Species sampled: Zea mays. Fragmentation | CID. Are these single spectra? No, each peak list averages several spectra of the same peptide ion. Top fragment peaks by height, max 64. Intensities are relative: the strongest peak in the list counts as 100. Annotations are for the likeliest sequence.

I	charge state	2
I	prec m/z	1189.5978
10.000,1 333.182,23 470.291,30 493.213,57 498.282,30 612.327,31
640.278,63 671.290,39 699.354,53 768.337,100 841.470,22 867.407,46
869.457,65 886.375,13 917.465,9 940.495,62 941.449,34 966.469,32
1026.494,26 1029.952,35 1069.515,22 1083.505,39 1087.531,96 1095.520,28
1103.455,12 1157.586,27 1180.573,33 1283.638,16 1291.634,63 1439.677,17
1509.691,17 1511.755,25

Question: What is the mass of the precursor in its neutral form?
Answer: 2377.181 Da [(m/z − 1.00728) × 2].

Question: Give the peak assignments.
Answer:
333.182: y2
470.291: a5
493.213: y3
498.282: b5
612.327: b7
640.278: y4
699.354: b8
768.337: y5
841.470: a10
867.407: y6
869.457: b10
940.495: b11
966.469: y7
1069.515: b12-H2O
1083.505: y20^2
1087.531: b12
1095.520: y8
1157.586: prec-CH4SO^2
1180.573: prec-H2O^2
1283.638: b14
1291.634: y10
1509.691: y12
1511.755: b16

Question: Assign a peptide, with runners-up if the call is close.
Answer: LVDGLGGSGLAM(ox)PVEVVQFC(cam)WK (0.99)

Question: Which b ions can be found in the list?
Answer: b5, b7, b8, b10, b11, b12, b14 and b16.